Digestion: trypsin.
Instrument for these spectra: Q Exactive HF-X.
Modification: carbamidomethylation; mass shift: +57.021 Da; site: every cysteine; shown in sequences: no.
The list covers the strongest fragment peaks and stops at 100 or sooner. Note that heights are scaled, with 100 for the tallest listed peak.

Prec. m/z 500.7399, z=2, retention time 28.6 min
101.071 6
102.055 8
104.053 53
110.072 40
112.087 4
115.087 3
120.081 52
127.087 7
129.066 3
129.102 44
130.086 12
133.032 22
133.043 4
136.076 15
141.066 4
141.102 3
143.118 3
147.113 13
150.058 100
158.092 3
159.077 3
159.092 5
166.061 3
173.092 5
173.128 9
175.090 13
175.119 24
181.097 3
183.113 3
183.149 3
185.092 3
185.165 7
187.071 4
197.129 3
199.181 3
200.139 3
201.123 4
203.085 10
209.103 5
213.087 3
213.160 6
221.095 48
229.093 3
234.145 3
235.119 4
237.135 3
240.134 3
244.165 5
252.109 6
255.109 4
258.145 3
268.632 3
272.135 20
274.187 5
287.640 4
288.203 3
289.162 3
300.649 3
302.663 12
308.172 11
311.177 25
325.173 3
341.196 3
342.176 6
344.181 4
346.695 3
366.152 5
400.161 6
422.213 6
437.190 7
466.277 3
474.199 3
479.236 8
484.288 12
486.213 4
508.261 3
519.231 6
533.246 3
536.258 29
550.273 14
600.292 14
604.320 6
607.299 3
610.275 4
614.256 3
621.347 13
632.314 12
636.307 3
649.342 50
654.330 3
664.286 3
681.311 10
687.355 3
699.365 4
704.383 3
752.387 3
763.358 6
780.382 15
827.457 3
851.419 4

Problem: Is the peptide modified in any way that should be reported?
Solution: No, there is none to report.

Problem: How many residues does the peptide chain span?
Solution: 9 residues in total.

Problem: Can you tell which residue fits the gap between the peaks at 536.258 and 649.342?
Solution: Here the gap is 113.084, a match for leucine or isoleucine (L/I) with its residue mass of 113.084.

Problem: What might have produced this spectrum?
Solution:
1) VAHNNLMAM 99%

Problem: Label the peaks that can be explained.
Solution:
  150.058 y1
  221.095 y2
  308.172 b3
  422.213 b4
  536.258 b5
  268.632 b5++
  649.342 b6
  325.173 b6++
  780.382 b7
  851.419 b8
  203.085 y2-H2O
  519.231 b5-NH3
  632.314 b6-NH3
  763.358 b7-NH3
  143.118 a2
  508.261 a5
  621.347 a6
  752.387 a7
  342.176 int NNL
  366.152 int HNN
  437.190 int AHNN
  479.236 int HNNL
  104.053 Imm-M
  110.072 Imm-H

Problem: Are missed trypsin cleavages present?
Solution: None present.